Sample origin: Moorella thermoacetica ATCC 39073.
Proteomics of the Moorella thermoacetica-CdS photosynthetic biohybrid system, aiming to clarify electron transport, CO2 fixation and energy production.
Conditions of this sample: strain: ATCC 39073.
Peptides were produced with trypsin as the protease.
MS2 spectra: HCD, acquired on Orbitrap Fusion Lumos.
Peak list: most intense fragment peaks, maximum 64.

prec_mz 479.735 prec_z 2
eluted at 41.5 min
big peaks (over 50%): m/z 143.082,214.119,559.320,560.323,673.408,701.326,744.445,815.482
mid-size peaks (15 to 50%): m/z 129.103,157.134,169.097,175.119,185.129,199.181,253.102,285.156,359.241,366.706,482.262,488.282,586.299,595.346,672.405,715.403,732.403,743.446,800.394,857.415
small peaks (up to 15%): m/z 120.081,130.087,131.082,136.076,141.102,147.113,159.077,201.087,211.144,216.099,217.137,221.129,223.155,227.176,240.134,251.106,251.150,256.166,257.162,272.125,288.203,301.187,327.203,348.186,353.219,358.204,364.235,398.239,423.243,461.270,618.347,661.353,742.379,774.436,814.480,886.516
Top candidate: TGVDYTFR
How sure: 0.99
Elemental formula: C43H63N11O14
Intensity explained: 15%
Termini: one end was not made by the enzyme
Peaks accounted for: 120.081 F immonium | 131.082 a2+ | 136.076 Y immonium | 159.077 b2+ | 175.119 y1+ | 240.134 b3-H2O+ | 586.299 y4+ | 701.326 y5+ | 800.394 y6+ | 857.415 y7+